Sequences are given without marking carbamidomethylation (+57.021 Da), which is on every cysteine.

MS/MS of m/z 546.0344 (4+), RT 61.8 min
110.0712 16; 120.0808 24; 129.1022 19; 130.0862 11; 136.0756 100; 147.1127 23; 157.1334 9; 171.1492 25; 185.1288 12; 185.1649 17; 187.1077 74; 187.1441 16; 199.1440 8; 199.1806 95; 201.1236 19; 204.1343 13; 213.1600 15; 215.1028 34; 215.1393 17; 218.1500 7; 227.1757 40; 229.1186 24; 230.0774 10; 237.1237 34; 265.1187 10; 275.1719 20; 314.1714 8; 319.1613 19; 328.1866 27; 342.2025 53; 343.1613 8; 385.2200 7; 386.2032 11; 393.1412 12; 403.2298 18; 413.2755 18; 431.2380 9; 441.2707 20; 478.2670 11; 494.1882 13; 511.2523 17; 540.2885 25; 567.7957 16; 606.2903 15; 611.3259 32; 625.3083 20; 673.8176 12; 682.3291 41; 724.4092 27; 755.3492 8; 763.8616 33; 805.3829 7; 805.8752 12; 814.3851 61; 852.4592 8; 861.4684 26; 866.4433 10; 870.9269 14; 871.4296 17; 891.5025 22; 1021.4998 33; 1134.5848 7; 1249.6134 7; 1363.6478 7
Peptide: ILDVITYNDICHLAHQGAK (firm, 99%)
Share of listed intensity explained: 88%
Backbone bonds with an ion: 17 of 18
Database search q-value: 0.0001
Species: Dehalobacter restrictus
Measured neutral mass: 2180.108 Da
Order not shown by the fragments: none
Identified fragments:
110.0712: imm(H)
129.1022: y(1)-H2O
130.0862: y(1)-NH3
136.0756: imm(Y)
147.1127: y(1)
157.1334: int(LA-CO)
185.1288: int(LA)
185.1649: int(VI-CO)
187.1077: int(DV-CO)
187.1441: int(IT-CO)
199.1806: a(2)
201.1236: y(2)-NH3
213.1600: int(VI)
215.1028: int(DV)
215.1393: int(IT)
218.1500: y(2)
227.1757: b(2)
229.1186: int(LD)
230.0774: int(ND)
237.1237: int(TY-CO)
265.1187: int(TY)
275.1719: y(3)
328.1866: int(LDV)
342.2025: b(3)
343.1613: int(NDI)
385.2200: y(4)-H2O
386.2032: y(4)-NH3
393.1412: int(YND)
403.2298: y(4)
413.2755: a(4)
431.2380: y(8)²⁺
441.2707: b(4)
494.1882: int(TYND)
511.2523: y(9)²⁺
540.2885: y(5)
567.7957: y(10)²⁺
611.3259: y(6)
625.3083: y(11)²⁺
673.8176: y(12)-NH3²⁺
682.3291: y(12)²⁺
724.4092: y(7)
755.3492: y(13)-NH3²⁺
763.8616: y(13)²⁺
805.3829: y(14)-H2O²⁺
805.8752: y(14)-NH3²⁺
814.3851: y(14)²⁺
861.4684: y(8)
870.9269: y(15)²⁺
871.4296: y(15)²⁺ iso1
1021.4998: y(9)
1134.5848: y(10)
1249.6134: y(11)
1363.6478: y(12)

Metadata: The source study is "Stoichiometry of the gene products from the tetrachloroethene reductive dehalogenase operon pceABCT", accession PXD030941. Derived from Dehalobacter restrictus. enzyme=trypsin. Precursors were fragmented using HCD; instrument: Orbitrap Exploris 480.